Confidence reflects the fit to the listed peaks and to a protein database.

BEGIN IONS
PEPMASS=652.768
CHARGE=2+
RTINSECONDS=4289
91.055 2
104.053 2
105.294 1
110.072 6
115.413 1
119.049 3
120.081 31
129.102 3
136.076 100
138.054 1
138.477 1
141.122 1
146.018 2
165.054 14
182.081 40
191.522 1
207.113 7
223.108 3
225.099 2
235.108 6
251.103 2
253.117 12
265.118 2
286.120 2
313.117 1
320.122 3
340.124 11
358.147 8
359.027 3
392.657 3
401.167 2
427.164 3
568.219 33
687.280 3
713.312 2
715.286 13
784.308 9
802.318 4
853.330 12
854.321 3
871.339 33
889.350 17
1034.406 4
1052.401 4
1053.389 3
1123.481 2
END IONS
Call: HSDPMFSSYAY
Conf.: 0.99
Mods: none
Molecular formula: C59H77N13O19S
Calculated monoisotopic mass: 1303.5179 Da
Explained intensity: 80%
Bonds covered: 8 of 10
Protein match: Histone-lysine N-methyltransferase NSD3 (NSD3, Q9BZ95)
Taxon: Homo sapiens
Measured neutral mass: 1303.521 Da
Stretches of unproven order: H1-S2, P4-M5
Fragment ions: [(182.08, "y(1)"), (253.12, "y(2)"), (225.10, "b(2)"), (340.12, "b(3)"), (568.22, "b(5)"), (715.29, "b(6)"), (358.15, "b(6)++"), (802.32, "b(7)"), (889.35, "b(8)"), (235.11, "y(2)-H2O"), (784.31, "b(7)-H2O"), (392.66, "b(7)-H2O++"), (871.34, "b(8)-H2O"), (1034.41, "b(9)-H2O"), (223.11, "int(SY-CO)"), (251.10, "int(SY)"), (104.05, "immonium M"), (110.07, "immonium H"), (120.08, "immonium F"), (136.08, "immonium Y")]

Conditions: Sampled organism(s): Homo sapiens. Sample details: extract: MHC class I immunoprecipitated peptides. These are peptides measured without any protease digest. Acquired on orbitrap.